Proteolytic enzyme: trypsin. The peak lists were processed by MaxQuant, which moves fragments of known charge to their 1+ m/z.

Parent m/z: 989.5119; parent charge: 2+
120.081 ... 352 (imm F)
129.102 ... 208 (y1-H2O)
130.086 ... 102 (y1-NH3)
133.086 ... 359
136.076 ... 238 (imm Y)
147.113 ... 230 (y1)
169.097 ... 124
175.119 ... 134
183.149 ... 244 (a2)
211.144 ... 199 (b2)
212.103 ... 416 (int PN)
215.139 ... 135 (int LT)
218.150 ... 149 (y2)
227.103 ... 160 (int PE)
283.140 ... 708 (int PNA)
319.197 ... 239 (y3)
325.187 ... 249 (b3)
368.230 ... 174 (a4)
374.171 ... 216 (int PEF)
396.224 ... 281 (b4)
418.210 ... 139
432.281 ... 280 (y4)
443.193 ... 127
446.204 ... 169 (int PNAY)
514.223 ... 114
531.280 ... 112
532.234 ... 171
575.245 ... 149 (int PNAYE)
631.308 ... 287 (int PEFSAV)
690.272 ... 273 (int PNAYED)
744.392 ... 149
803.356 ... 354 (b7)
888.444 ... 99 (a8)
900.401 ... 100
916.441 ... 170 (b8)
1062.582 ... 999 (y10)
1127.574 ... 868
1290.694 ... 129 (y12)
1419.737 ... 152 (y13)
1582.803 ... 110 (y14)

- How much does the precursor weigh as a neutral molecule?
  Evaluating 2 × (m/z − 1.00728) gives 1977.009 Da.

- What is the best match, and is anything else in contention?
  LPNAYEDIPEFSAVLTAK
Certainty: 99%

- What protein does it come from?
  SFRICE_036964 (SFRICE_036964, A0A2H1X0N2, Spodoptera frugiperda), residues 151 to 168; it is shared, with other genes numbering 1.

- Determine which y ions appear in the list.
  y1, y2, y3, y4, y10, y12, y13 and y14.

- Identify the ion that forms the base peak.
  m/z 1062.582 is labelled y10, which refers to the last 10 residues (PEFSAVLTAK), charge 1+.

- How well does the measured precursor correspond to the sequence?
  From the calculated m/z, 989.5120, an error of -0.1 ppm follows.